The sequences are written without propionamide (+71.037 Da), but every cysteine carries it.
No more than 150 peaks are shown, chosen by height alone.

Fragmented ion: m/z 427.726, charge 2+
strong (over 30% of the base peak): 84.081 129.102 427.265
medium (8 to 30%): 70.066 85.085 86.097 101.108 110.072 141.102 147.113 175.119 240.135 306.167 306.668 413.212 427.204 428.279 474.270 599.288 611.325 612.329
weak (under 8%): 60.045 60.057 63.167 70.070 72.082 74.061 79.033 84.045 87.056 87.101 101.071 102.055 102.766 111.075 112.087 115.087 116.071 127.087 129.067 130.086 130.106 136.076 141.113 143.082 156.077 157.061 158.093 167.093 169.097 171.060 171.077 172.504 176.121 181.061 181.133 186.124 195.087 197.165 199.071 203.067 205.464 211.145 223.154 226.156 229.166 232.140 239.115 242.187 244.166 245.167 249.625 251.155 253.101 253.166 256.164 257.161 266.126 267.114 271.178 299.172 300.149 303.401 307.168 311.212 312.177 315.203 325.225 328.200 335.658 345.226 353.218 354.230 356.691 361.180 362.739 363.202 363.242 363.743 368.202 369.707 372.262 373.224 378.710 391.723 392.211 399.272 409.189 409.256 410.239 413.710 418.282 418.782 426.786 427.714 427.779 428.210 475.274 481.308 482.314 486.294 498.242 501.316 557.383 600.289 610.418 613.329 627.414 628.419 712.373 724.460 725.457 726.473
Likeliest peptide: AAITHEGR (99%)
Backbone bonds with an ion: 7 of 7 | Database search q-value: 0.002 | Protein match: Neuralized-like protein 4 (NEURL4, Q96JN8) | Species: Homo sapiens | Measured neutral mass: 853.437 Da
Ions assigned: 175.12 -> y1, 232.14 -> y2, 361.18 -> y3, 498.24 -> y4, 249.63 -> y4++, 599.29 -> y5, 300.15 -> y5++, 712.37 -> y6, 356.69 -> y6++, 392.21 -> y7++, 143.08 -> b2, 256.16 -> b3, 158.09 -> y1-NH3, 115.09 -> a2, 74.06 -> immonium T, 84.05 -> immonium E-H2O, 86.10 -> immonium L/I, 102.06 -> immonium E, 110.07 -> immonium H, 112.09 -> immonium R-NH3, 87.10 -> immonium L/I 13C, 111.08 -> immonium H 13C, 176.12 -> y1 13C, 600.29 -> y5 13C

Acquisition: Sample from Homo sapiens. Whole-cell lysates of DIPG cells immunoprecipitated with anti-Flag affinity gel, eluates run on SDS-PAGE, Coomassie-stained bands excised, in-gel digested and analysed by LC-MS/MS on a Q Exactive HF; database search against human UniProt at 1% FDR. Experimental condition: material: anti-Flag immunoprecipitate from whole-cell lysate; extract: Flag affinity pull-down, SDS-PAGE gel bands. Proteins were cut into peptides with trypsin. The instrument in this experiment was Q Exactive HF; ions were fragmented by HCD.